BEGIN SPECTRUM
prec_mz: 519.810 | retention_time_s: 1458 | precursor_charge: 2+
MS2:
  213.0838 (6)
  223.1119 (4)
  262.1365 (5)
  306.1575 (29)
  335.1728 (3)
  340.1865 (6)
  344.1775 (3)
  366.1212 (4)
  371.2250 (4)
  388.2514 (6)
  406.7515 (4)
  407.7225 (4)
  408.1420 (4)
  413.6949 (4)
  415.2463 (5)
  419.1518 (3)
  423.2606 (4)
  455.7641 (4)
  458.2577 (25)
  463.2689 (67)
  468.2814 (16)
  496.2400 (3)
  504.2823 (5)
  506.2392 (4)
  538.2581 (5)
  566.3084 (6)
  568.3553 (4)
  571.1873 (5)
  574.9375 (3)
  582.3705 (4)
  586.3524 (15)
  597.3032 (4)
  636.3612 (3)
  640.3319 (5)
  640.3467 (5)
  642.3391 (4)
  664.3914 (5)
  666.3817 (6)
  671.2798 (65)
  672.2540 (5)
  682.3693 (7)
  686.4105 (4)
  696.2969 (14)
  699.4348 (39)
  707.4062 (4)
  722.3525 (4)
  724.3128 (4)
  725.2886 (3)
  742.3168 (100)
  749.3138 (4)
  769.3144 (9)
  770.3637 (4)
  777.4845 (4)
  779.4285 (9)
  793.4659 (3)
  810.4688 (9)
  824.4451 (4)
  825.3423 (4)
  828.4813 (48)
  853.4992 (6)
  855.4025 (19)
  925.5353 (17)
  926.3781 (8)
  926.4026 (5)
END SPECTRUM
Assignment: LPELKPVDK
Chance of being right: 0.99
Formula: C48H83N11O14; Theoretical neutral mass: 1037.6121 Da; Backbone bonds with an ion: 6 of 8; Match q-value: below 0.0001; Organism: Homo sapiens; Residues the ladder does not order: P6-V7, D8-K9
Fragment annotation: y2 262.1365, b3 340.1865, y3-NH3 344.1775, int ELK 371.2250, y4 458.2577, y8++ 463.2689, int PELK 468.2814, y5 586.3524, y6 699.4348, b7 777.4845, y7-H2O 810.4688, y7 828.4813, y8 925.5353

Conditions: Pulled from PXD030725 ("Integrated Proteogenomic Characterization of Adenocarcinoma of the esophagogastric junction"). Species: Homo sapiens. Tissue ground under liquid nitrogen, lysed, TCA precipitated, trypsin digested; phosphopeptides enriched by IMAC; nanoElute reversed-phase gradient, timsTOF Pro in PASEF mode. Protein cleavage by trypsin.